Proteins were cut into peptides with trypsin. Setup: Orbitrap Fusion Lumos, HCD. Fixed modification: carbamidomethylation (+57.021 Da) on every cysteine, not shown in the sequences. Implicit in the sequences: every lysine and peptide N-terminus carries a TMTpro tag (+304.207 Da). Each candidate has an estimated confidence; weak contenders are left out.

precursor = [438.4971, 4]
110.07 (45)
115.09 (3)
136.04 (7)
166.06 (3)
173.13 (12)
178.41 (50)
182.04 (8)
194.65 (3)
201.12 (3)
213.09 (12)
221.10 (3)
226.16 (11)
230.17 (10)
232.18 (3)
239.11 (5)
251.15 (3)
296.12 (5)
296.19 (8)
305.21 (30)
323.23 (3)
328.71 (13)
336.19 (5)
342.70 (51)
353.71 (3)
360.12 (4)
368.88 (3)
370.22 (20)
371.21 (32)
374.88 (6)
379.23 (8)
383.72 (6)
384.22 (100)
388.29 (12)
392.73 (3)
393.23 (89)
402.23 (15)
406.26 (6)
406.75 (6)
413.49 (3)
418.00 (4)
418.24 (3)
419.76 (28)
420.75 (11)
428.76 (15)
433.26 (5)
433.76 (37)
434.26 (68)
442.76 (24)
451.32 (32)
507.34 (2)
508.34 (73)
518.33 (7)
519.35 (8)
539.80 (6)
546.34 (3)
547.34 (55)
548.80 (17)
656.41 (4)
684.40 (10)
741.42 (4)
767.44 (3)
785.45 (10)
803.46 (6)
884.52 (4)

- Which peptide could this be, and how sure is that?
  EIHTVPDM[Oxidation]GK (prob. 99%)

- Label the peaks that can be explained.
  imm H = 110.07, internal-TV-CO = 173.13, internal-TV = 201.12, internal-PD = 213.09, internal-HT-H2O = 221.10, y(1)^2 = 226.16, internal-HT = 239.11, internal-IH = 251.15, whole tag = 305.21, b(3)^2 = 342.70, internal-PDM[Oxidation] = 360.12, b(4)-H2O^2 = 384.22, b(4)^2 = 393.23, a(1) = 406.26, b(5)-H2O^2 = 433.76, b(1) = 434.26, b(5)^2 = 442.76, y(1) = 451.32, y(2) = 508.34, a(2) = 519.35, b(7)-H2O^2 = 539.80, b(2) = 547.34, b(7)^2 = 548.80, a(3) = 656.41, b(3) = 684.40, b(4)-H2O = 767.44, b(4) = 785.45, y(5)-CH4SO = 803.46, b(5) = 884.52